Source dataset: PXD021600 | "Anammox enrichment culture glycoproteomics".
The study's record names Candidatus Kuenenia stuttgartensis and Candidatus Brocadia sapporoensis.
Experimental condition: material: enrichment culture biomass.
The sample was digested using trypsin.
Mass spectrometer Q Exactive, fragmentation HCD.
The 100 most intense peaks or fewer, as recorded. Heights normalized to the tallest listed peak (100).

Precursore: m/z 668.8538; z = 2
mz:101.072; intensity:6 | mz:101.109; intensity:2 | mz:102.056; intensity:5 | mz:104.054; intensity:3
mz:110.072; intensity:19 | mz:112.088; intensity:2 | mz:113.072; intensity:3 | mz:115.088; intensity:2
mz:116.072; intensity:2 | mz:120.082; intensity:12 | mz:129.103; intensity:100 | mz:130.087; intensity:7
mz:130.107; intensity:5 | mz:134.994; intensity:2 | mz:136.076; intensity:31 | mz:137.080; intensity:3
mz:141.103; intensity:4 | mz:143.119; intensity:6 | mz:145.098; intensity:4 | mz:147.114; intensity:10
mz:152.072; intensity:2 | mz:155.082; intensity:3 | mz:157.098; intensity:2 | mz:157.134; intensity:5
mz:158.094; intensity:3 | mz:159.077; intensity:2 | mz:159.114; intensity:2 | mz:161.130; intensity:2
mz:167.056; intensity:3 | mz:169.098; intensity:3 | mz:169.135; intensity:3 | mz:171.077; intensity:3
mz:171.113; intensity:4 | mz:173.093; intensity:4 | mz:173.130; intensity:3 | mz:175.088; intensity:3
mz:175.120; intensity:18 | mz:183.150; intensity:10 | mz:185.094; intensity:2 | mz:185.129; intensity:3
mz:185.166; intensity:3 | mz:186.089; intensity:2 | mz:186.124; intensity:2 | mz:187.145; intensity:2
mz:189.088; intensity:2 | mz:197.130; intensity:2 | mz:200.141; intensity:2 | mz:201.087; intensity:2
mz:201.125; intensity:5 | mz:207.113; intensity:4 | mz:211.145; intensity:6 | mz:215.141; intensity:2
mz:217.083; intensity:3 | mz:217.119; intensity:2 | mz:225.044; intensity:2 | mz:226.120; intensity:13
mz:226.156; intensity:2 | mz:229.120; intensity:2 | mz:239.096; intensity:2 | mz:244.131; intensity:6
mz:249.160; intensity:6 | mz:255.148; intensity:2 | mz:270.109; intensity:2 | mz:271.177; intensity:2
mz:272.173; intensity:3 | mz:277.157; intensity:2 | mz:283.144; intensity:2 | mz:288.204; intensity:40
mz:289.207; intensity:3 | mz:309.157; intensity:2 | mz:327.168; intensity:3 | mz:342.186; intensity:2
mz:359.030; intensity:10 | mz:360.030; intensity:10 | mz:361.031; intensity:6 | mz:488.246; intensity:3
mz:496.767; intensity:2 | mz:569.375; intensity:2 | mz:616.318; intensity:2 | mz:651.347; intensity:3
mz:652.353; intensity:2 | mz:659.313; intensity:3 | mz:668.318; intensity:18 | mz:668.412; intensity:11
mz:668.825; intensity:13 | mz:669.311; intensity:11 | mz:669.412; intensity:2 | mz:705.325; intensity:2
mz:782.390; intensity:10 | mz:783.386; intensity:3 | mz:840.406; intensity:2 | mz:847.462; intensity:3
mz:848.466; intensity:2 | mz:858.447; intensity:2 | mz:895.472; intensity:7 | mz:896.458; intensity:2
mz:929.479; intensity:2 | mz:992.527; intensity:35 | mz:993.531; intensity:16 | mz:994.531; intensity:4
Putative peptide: TDKPIMFTDIR
Estimated probability: 99%
PTMs: none
Molecular formula: C59H97N15O18S
Calculated mass: 1335.6857 Da
Matched intensity: 27%
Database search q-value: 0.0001
Measured neutral mass: 1335.693 Da
Order not fixed by the main ion series: T1-D2, F7-D9
Peak assignments: y2 (288.204), y8 (992.527), y1 (175.120), y8 isotope (993.531), imm. F (120.082), y6 (782.390), y7 (895.472), y8 2nd isotope (994.531), y2 isotope (289.207), y5 (651.347), b2 (217.083), y1-NH3 (158.094), imm. M (104.054), b3-H2O (327.168), y2-NH3 (271.177), int. PIM (342.186), a2 (189.088), imm. R-NH3 (112.088), y5 isotope (652.353), y8++ (496.767), imm. K (101.109)